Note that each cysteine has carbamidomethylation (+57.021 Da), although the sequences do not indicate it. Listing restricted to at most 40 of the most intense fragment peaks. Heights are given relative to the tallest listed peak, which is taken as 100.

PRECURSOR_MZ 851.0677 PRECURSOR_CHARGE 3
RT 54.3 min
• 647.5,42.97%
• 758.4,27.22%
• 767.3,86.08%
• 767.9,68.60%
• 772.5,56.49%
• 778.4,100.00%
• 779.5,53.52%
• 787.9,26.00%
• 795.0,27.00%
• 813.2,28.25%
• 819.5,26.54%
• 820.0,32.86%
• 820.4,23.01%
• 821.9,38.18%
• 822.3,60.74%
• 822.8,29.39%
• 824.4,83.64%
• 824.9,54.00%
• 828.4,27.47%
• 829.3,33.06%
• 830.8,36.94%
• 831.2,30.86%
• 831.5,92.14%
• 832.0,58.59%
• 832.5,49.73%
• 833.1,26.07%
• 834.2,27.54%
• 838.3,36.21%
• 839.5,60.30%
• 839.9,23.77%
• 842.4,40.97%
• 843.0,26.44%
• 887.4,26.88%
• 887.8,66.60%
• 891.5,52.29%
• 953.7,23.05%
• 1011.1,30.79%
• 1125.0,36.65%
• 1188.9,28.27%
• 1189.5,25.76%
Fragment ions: y5 at 647.5; y6 at 778.4; y7 at 891.5; y13 2+ at 767.9; y14 2+ at 832.0; b16 2+ at 830.8; b17 2+ at 887.8; b22 2+ at 1189.5; y6 iso1 at 779.5
Interpretation: AQSDEETAGKQSEVSLLMDEVER (0.90)
Modifications: none | Chemical formula: C103H171N29O44S | Cleavages seen: 6 of 22 | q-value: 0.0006 | Order taken from the database: A1-G9, Q11-L16, D19-E22

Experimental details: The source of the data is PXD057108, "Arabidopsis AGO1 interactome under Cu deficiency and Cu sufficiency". The sample is from Arabidopsis thaliana. Recorded for this sample: strain: Col-0; material: seedlings; time: 12 days growth; extract: Strep-Tactin affinity purification of TST-AGO1 complexes. The digest was prepared with trypsin. Peptides were fragmented with CID and the spectra were recorded on Orbitrap Fusion. Fragment m/z values are accurate only to about 0.5.